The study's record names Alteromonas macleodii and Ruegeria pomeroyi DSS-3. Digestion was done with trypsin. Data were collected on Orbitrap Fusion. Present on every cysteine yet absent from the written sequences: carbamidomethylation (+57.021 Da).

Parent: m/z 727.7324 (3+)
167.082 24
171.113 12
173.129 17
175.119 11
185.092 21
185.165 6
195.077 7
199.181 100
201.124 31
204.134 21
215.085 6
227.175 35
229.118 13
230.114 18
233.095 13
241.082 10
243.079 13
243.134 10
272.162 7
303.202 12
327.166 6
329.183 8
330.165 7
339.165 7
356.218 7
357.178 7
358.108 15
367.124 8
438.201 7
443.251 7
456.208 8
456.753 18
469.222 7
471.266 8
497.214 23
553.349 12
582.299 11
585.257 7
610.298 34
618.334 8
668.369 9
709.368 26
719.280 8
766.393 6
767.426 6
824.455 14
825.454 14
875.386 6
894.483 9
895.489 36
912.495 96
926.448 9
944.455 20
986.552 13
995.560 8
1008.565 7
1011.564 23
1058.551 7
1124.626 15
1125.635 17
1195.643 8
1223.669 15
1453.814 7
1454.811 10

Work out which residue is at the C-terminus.
Lysine (K).

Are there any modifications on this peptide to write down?
No modifications to list.

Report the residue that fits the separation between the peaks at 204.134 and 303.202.
They sit 99.068 apart, and that matches valine (V) (residue mass 99.068).

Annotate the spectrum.
204.134 = y2 +GK, 303.202 = y3 +V, 553.349 = y5 +HI, 668.369 = y6 +D, 912.495 = y8 +PF, 456.753 = y8 2+, 1011.564 = y9 +V, 1453.814 = y13, 227.175 = b2 +LI, 356.218 = b3 +E, 944.455 = b9, 894.483 = y8-H2O, 926.448 = b9-H2O, 199.181 = a2, 330.165 = int TDL, 443.251 = int TDLL, 497.214 = int PFDH, 610.298 = int PFDHI, 709.368 = int PFDHIV, 1454.811 = y13 iso1

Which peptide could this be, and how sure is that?
LIEEGSVTDLLVPFDHIVGK, almost certain

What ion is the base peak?
The ion observed at m/z 199.181 is a2. It represents the first 2 residues (LI), charge 1+, minus CO.

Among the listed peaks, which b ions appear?
b2, b3 and b9.